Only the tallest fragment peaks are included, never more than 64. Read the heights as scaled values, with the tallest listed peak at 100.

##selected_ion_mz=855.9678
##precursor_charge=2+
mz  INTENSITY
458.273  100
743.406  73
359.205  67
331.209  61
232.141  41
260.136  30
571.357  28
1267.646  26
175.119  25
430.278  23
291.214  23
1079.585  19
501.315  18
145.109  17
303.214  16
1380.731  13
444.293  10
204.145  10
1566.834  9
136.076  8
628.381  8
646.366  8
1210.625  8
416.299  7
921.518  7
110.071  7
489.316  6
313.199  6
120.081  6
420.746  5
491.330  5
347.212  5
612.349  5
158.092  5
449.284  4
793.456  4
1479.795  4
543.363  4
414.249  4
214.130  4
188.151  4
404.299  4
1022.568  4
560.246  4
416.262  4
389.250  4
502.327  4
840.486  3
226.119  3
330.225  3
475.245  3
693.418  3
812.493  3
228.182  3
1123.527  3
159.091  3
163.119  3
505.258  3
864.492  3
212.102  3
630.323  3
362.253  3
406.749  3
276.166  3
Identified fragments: {"175.119": "y1", "276.166": "y2", "389.250": "y3", "793.456": "y7", "864.492": "y8", "921.518": "y9", "1022.568": "y10", "1079.585": "y11", "1210.625": "y12", "1267.646": "y13", "1380.731": "y14", "1479.795": "y15", "232.141": "b1", "331.209": "b2", "444.293": "b3", "501.315": "b4", "158.092": "y1-17", "313.199": "b2-18", "204.145": "a1", "303.214": "a2", "416.299": "a3", "136.076": "imm Y", "145.109": "intact tag"}
Possible peptides:
  (+144.10)-SVIGMGTGAGAYILTR [secure, 99%]
Modified residues: an iTRAQ 4-plex tag on the N-terminus
Theoretical neutral mass: 1709.9256 Da
Precursor error: -2.7 ppm
Bonds covered: 12 of 15
Source protein: Protein NDRG1 (Ndrg1, Q62433)
Position in protein: 133-148
Species: Mus musculus
Stretches of unproven order: G10-I13

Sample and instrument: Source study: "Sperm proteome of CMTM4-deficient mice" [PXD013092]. Organism: Mus musculus. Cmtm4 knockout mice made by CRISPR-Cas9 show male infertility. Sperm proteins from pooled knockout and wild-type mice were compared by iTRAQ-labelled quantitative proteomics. Sample conditions: material: sperm; itraq mix: Cmtm4 knockout and wild type. Proteolytic enzyme: trypsin. The instrument in this experiment was Q Exactive.